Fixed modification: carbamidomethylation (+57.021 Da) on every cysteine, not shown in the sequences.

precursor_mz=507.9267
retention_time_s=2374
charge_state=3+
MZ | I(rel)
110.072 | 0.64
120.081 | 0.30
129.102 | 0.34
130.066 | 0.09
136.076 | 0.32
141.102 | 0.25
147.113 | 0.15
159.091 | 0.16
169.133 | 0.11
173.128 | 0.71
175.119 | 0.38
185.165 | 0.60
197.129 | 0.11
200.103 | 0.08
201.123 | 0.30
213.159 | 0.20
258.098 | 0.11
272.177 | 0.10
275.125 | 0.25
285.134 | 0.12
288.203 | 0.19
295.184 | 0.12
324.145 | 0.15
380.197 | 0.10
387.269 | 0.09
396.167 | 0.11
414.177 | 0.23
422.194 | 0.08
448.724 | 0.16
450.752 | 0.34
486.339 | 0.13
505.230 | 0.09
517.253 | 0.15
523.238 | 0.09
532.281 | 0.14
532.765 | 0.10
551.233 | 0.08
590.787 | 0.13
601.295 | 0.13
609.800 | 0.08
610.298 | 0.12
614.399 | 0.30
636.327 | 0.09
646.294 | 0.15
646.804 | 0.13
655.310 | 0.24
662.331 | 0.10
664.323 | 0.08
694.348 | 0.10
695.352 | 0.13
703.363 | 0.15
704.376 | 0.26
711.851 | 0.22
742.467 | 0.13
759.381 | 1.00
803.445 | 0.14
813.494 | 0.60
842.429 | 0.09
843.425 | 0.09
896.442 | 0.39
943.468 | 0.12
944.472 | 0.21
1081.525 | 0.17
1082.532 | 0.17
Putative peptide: VLEFHHPNEMLR
Probability correct: 0.99
Next best: n/a
Monoisotopic mass: 1520.7558 Da
Intensity explained: 41%
Backbone bonds with an ion: 9 of 11
Neutral mass: 1520.758 Da
Order not shown by the fragments: N8-M10
Fragment ions: imm(H) at 110.072, imm(F) at 120.081, y1 at 175.119, a2 at 185.165, b2 at 213.159, y2 at 288.203, y6^2 at 380.197, int. EFH-H2O at 396.167, int. EFH at 414.177, int. FHH at 422.194, y7^2 at 448.724, y8^2 at 517.253, int. EFHH at 551.233, y9^2 at 590.787, y10^2 at 655.310, y5 at 662.331, y11^2 at 711.851, y6 at 759.381, b7-H2O at 842.429, b7-H2O+i at 843.425, y7 at 896.442

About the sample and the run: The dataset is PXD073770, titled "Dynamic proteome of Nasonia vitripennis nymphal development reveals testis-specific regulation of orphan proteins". Sample organism: Nasonia vitripennis. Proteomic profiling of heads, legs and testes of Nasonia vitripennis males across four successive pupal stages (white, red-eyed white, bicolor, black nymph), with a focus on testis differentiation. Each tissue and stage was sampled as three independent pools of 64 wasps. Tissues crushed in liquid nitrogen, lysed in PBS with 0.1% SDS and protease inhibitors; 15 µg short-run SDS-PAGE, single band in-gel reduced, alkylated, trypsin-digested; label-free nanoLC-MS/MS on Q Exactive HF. enzyme=trypsin. The mass spectrometer was Q Exactive HF.